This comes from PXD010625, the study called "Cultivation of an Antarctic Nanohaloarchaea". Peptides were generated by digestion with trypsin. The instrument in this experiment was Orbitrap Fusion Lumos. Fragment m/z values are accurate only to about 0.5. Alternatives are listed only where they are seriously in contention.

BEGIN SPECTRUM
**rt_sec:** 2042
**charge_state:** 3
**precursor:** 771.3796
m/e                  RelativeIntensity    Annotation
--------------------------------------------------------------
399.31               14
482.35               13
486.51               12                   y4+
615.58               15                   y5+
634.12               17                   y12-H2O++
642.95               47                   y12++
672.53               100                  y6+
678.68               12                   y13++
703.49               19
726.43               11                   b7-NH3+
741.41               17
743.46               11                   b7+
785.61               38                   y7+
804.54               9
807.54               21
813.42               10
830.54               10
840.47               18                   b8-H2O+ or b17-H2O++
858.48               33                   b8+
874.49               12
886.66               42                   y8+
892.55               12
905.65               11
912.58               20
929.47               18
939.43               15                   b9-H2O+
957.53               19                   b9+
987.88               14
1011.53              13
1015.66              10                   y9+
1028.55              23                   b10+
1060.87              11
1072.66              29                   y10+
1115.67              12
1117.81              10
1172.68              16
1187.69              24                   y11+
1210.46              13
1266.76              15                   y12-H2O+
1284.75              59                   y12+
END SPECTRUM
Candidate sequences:
1. VVDENGEDVAPDGETIGEIVVR	near certain
Molecular formula: C97H158N26O39
Bonds covered: 12 of 21
Precursor neutral mass: 2311.117 Da
Stretches of unproven order: V1-E7, I19-R22